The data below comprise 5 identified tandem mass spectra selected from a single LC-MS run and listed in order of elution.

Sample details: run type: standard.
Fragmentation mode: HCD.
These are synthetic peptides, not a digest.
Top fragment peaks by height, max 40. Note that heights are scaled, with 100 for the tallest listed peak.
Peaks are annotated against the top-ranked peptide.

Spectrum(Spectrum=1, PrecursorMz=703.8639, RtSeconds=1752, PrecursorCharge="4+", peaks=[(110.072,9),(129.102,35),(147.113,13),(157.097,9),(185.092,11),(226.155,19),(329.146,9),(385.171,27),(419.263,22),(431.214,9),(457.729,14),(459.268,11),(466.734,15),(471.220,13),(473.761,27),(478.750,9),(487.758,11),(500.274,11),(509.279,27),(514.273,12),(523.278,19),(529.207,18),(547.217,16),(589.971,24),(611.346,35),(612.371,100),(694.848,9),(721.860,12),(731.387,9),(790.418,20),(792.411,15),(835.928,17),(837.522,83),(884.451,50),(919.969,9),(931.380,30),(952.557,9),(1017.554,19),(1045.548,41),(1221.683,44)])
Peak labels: y1 (147.113) | y6 (612.371) | y8 (837.522) | y8 2+ (419.263) | y9 (952.557) | y12 (1221.683) | y12 2+ (611.346) | y16 2+ (792.411) | y17 2+ (835.928) | y18 2+ (884.451) | y18 3+ (589.971) | y19 2+ (919.969) | b4 (459.268) | b8 2+ (431.214) | b9 2+ (487.758) | b10 (1045.548) | b10 2+ (523.278) | y1-H2O (129.102) | b9-H2O 2+ (478.750) | b10-H2O 2+ (514.273) | b15-H2O 2+ (721.860) | a10 (1017.554) | int. PS-CO (157.097) | int. PS (185.092) | int. KP (226.155) | int. PSGS (329.146) | int. PTAD (385.171) | int. PSGSSM (547.217)
Sequence: RSSKPSMSLAPSGSSMPTADPKPPASLK
Match confidence: 90%
Elemental formula: C119H202N34O40S2

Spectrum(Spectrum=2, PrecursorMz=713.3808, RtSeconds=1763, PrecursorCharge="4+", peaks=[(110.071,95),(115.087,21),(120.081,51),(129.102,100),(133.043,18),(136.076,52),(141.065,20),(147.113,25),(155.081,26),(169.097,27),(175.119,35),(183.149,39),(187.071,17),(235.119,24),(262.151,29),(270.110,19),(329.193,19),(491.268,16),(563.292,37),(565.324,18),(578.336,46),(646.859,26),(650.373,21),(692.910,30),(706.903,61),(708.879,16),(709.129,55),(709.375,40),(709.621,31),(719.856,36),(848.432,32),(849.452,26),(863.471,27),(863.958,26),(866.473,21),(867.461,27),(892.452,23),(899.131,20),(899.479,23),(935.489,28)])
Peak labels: y1 (175.119) | y3 (329.193) | y10 2+ (491.268) | y12 2+ (563.292) | y15 2+ (719.856) | y18 2+ (848.432) | b10 2+ (578.336) | b12 2+ (650.373) | b13 2+ (706.903) | b16 2+ (863.471) | b18 2+ (935.489) | y5-NH3 (565.324) | y9-H2O (866.473) | b2-NH3 2+ (120.081) | prec-H2O 4+ (708.879) | prec-NH3 4+ (709.129) | prec-NH3 4+ isotope (709.375) | prec-NH3 4+ 2nd isotope (709.621)
Sequence: RVFVVVRPSDSGLPSESGPSSGAPRPGR
Match confidence: 90%
Elemental formula: C122H200N40O39

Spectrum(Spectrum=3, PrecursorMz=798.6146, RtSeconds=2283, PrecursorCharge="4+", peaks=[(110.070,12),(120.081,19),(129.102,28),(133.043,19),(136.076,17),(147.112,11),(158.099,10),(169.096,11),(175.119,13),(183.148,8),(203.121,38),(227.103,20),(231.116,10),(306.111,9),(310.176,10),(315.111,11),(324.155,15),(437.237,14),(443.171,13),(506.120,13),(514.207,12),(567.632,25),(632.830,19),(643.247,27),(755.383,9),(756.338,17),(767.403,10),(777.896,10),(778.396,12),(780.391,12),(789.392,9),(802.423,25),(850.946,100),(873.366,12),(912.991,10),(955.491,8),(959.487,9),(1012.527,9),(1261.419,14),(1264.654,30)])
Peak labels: y1 (147.112) | y2 (310.176) | y11 (1264.654) | y11 2+ (632.830) | y14 2+ (802.423) | y15 2+ (850.946) | y15 3+ (567.632) | b2 (231.116) | b8 (873.366) | y1-H2O (129.102) | y9-H2O (1012.527) | a2 (203.121) | int. PE (227.103) | int. PGC[Carbamidomethyl] (315.111) | int. PPE (324.155) | int. PPEI (437.237) | int. PGC[Carbamidomethyl]Q (443.171) | int. C[Carbamidomethyl]DDD (506.120) | int. PGC[Carbamidomethyl]QA (514.207) | int. PGC[Carbamidomethyl]QAE (643.247) | imm(H) (110.070) | imm(F) (120.081) | imm(C(cam)) (133.043) | imm(Y) (136.076)
Sequence: MVPGC[Carbamidomethyl]QAELC[Carbamidomethyl]DDDPPEIPHATFKAMAYK
Match confidence: 90%
Elemental formula: C138H211N35O44S4

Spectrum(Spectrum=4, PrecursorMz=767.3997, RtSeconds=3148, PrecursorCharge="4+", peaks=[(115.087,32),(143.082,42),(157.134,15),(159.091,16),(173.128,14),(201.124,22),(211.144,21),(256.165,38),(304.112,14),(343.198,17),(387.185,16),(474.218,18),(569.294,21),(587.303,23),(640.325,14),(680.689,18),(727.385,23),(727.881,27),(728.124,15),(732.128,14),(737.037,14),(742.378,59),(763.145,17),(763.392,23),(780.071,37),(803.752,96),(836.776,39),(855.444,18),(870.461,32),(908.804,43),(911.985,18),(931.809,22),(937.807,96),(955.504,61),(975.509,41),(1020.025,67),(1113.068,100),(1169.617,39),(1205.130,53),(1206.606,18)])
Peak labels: y13 2+ (727.385) | y15 2+ (855.444) | y16 2+ (911.985) | y17 2+ (955.504) | y18 2+ (1020.025) | y19 2+ (1113.068) | y19 3+ (742.378) | y20 2+ (1169.617) | y20 3+ (780.071) | y21 2+ (1205.130) | y21 3+ (803.752) | y22 3+ (836.776) | y23 3+ (870.461) | y24 3+ (908.804) | y25 3+ (937.807) | y26 3+ (975.509) | b2 (143.082) | b3 (256.165) | b4 (343.198) | y3-H2O (387.185) | b7-H2O (640.325) | a2 (115.087) | prec-NH3 4+ (763.145) | int. LS-CO (173.128) | int. LS (201.124) | int. SDT (304.112) | imm(W) (159.091) | y13 2+ isotope (727.881) | prec-NH3 4+ isotope (763.392)
Sequence: AALSDTVALWESLQQHGETKLLQAAEEK
Match confidence: 90%
Elemental formula: C134H216N36O46

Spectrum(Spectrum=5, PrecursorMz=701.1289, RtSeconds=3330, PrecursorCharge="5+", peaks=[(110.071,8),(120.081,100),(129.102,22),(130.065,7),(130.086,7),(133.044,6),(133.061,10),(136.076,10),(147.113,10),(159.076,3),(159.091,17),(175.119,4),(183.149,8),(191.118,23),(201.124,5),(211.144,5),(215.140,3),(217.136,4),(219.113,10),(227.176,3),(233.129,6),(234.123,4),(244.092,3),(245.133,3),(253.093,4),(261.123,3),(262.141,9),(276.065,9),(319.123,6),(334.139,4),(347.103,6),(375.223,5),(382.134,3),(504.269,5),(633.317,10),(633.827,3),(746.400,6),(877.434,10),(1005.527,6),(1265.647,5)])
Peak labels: y1 (147.113) | y2 (262.141) | y3 (375.223) | y4 (504.269) | y5 (633.317) | y6 (746.400) | y7 (877.434) | y8 (1005.527) | y10 (1265.647) | b2 (219.113) | b3 (334.139) | y1-H2O (129.102) | y1-NH3 (130.086) | a2 (191.118) | int. PL-CO (183.149) | int. LS (201.124) | int. PL (211.144) | int. ML-CO (217.136) | int. PY-CO (233.129) | int. EN (244.092) | int. ML (245.133) | int. DH (253.093) | int. PY (261.123) | int. DC[Carbamidomethyl] (276.065) | int. ADC[Carbamidomethyl] (347.103) | int. DHE (382.134) | imm(H) (110.071) | imm(F) (120.081) | imm(C(cam)) (133.044) | imm(Y) (136.076) | imm(W) (159.091)
Sequence: FADC[Carbamidomethyl]WENFVDHEKPLSFNPYKMLEELDK
Match confidence: 90%
Elemental formula: C160H229N37O48S2